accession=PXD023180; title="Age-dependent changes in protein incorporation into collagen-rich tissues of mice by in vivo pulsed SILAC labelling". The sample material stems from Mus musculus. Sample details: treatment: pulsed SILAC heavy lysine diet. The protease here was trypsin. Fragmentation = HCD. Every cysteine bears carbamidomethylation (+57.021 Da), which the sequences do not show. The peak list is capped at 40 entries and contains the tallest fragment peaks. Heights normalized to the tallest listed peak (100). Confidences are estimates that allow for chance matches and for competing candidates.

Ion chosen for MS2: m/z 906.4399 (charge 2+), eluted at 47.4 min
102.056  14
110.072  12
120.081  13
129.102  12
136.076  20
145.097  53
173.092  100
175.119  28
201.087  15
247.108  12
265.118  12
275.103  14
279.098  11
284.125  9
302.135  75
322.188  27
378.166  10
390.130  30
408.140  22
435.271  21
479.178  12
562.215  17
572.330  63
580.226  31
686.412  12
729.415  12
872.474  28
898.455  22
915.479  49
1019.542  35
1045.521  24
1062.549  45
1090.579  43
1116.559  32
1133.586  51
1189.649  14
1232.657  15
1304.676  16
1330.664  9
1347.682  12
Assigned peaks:
175.119,y1 +R
322.188,y2 +F
435.271,y3 +L
572.330,y4 +H
729.415,y5 +R[Deamidated]
915.479,y7 +GE
1062.549,y8 +F
1133.586,y9 +A
1232.657,y10 +V
1347.682,y11 +D
173.092,b2 +TA
302.135,b3 +E
580.226,b5 +YD
898.455,y7-NH3
1045.521,y8-NH3
1116.559,y9-NH3
1330.664,y11-NH3
284.125,b3-H2O
562.215,b5-H2O
145.097,a2
201.087,internal AE
279.098,internal YD
378.166,internal YDV
390.130,internal EYD-H2O
408.140,internal EYD
479.178,internal AEYD
102.056,imm E
110.072,imm H
120.081,imm F
136.076,imm Y
Rank 1: TAEYDVAFGER[Deamidated]HLFR 90%
Precursor error: +0.8 ppm
Bond coverage: 12 of 14
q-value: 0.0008
Protein match: Collagen alpha-1(VI) chain (Col6a1, Q04857)
Residues: 988-1002
Organism: Mus musculus
Precursor neutral mass: 1810.865 Da